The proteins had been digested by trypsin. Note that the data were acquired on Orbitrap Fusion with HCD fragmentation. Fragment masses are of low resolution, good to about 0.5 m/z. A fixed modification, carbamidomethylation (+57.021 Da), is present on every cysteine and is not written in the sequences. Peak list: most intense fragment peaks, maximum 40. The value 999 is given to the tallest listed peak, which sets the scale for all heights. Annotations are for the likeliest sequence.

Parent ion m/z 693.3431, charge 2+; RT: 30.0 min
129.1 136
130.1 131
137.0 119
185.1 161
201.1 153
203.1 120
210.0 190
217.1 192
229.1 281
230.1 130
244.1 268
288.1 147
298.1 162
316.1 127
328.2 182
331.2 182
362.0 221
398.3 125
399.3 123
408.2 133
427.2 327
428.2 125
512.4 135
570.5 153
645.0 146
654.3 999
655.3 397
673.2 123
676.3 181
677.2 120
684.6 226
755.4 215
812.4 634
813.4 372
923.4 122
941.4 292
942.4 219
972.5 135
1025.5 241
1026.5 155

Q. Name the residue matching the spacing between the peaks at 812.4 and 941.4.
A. For a gap of 129.0, the match is glutamate (E), with residue mass 129.0.

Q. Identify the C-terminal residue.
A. It is arginine (R).

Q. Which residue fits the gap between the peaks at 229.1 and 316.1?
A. The residue matching the gap of 87.0 is serine (S), residue mass 87.0.

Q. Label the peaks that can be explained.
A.
y1	185.1
a2	201.1
b2	229.1
a3	288.1
b3-H2O or y2	298.1
b3	316.1
b4-H2O	427.2
b4-H2O M+1	428.2
y6	654.3
y6 M+1	655.3
y7	755.4
y8	812.4
y8 M+1	813.4
y9-H2O	923.4
y9	941.4
y9 M+1	942.4

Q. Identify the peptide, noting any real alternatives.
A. LDSEEGTPSTAIR[Label:13C(6)15N(4)]
Assignment confidence: confident
Lower-ranked matches: none found